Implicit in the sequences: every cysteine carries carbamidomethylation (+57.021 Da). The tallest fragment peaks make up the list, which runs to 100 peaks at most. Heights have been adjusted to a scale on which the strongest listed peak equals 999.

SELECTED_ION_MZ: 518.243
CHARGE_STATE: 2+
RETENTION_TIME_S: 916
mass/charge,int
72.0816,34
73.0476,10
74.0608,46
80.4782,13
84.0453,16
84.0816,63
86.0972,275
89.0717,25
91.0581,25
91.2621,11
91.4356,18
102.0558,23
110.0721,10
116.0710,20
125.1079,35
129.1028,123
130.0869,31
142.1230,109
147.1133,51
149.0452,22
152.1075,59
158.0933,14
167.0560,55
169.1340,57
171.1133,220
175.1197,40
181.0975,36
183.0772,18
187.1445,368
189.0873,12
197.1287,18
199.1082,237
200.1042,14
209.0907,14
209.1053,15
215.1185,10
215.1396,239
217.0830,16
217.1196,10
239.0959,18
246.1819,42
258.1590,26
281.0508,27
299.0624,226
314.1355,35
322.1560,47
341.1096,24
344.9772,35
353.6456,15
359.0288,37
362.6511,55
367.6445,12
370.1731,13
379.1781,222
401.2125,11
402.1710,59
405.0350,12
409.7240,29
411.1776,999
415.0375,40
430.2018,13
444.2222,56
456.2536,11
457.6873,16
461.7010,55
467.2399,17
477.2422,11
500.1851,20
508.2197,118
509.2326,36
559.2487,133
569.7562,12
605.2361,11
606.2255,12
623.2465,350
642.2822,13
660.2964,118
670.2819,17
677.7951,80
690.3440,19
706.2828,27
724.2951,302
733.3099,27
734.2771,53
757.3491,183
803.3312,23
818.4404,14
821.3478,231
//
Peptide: LTPTN[+0.9840]GEM[+15.9949]R, very strong
Elemental formula: C41H70N12O17S; Calculated monoisotopic mass: 1034.4703 Da; Matched intensity: 73%; Bonds covered: 7 of 8; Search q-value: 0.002; Protein's organism: Mus musculus
Peak identities:
74.0608: immonium T
84.0453: immonium E-H2O
86.0972: immonium L/I
102.0558: immonium E
158.0933: y1-NH3
171.1133: internal TP-CO
175.1197: y1
181.0975: internal TP-H2O
187.1445: a2
189.0873: internal TN[+0.9840]-CO
197.1287: b2-H2O
199.1082: internal TP
215.1396: b2
217.0830: internal TN[+0.9840]
258.1590: y2-CH4SO
314.1355: internal PTN[+0.9840]
322.1560: y2
353.6456: y6-H2O 2+
362.6511: y6 2+
379.1781: y7-CH4SO 2+
402.1710: y7-H2O 2+
411.1776: y7 2+
444.2222: y4-CH4SO
461.7010: y8 2+
508.2197: y4
559.2487: y5-CH4SO
605.2361: y5-H2O
606.2255: y5-NH3
623.2465: y5
660.2964: y6-CH4SO
706.2828: y6-H2O
724.2951: y6
757.3491: y7-CH4SO
803.3312: y7-H2O
821.3478: y7

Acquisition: The sample is from Mus musculus. Streptavidin bead pull-down of biotinylated proteins from TurboID-MFN2 expressing cells; LC-MS/MS on Q Exactive. Conditions of this sample: strain: B16F10; material: cells; genotype: stable expression of TurboID-MFN2; extract: streptavidin pull-down of biotinylated proteins. The digestion used trypsin. MS/MS on Q Exactive, fragmentation by HCD.